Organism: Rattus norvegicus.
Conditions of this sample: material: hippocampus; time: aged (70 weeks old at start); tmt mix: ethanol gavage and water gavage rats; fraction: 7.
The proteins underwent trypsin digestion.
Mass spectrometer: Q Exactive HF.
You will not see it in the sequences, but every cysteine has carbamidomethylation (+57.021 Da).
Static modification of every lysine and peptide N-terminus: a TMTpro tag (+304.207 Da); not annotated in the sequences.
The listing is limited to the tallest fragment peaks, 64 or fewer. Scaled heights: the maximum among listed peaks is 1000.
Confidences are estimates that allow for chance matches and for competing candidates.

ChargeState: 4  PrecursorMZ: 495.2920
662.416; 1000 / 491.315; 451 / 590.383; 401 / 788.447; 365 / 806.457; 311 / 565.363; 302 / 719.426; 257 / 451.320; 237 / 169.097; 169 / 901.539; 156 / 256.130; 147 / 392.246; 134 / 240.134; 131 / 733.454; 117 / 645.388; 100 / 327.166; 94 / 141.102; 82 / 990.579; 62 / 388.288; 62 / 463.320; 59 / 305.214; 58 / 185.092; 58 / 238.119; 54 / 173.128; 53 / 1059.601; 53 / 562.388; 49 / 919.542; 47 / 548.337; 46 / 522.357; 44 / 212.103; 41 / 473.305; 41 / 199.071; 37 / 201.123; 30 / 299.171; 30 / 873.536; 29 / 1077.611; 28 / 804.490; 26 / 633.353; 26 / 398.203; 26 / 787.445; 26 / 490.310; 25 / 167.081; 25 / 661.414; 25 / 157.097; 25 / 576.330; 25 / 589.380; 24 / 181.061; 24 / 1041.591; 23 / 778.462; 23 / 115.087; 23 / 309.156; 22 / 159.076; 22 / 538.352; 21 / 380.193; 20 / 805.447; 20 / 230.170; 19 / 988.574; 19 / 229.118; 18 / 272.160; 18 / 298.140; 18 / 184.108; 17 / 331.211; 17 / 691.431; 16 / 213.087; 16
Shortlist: {"SVVESIASPAAPNK": "99%"}
PTMs: only the fixed ones; Precursor mass error: -0.1 ppm; Backbone bonds with an ion: 13 of 13; Measured neutral mass: 1977.139 Da; Order not fixed by the main ion series: none
Peaks accounted for:
662.416; 1000 = y3 / 491.315; 451 = b2 / 590.383; 401 = b3 / 788.447; 365 = b5-H2O / 806.457; 311 = b5 / 565.363; 302 = y2 / 719.426; 257 = b4 / 451.320; 237 = y1 / 169.097; 169 = PA internal / 901.539; 156 = y6 / 256.130; 147 = ASP internal / 392.246; 134 = b1 / 240.134; 131 = PAA internal / 733.454; 117 = y4 / 645.388; 100 = y3-NH3 / 327.166; 94 = ASPA internal / 141.102; 82 = PA-CO internal / 990.579; 62 = b7 / 388.288; 62 = unassigned / 463.320; 59 = a2 / 305.214; 58 = intact tag / 185.092; 58 = SP internal / 238.119; 54 = ASP-H2O internal / 173.128; 53 = SI-CO internal / 1059.601; 53 = unassigned / 562.388; 49 = a3 / 919.542; 47 = b6 / 548.337; 46 = y2-NH3 / 522.357; 44 = unassigned / 212.103; 41 = PN internal / 473.305; 41 = b2-H2O / 199.071; 37 = unassigned / 201.123; 30 = SI internal / 299.171; 30 = unassigned / 873.536; 29 = unassigned / 1077.611; 28 = b8 / 804.490; 26 = y5 / 633.353; 26 = unassigned / 398.203; 26 = unassigned / 787.445; 26 = unassigned / 490.310; 25 = unassigned / 167.081; 25 = SP-H2O internal / 661.414; 25 = unassigned / 157.097; 25 = SP-CO internal / 576.330; 25 = unassigned / 589.380; 24 = unassigned / 181.061; 24 = unassigned / 1041.591; 23 = unassigned / 778.462; 23 = a5 / 115.087; 23 = unassigned / 309.156; 22 = unassigned / 159.076; 22 = AS internal / 538.352; 21 = unassigned / 380.193; 20 = unassigned / 805.447; 20 = unassigned / 230.170; 19 = unassigned / 988.574; 19 = y7 / 229.118; 18 = VE internal / 272.160; 18 = SIA internal / 298.140; 18 = unassigned / 184.108; 17 = PN-CO internal / 331.211; 17 = unassigned / 691.431; 16 = a4 / 213.087; 16 = unassigned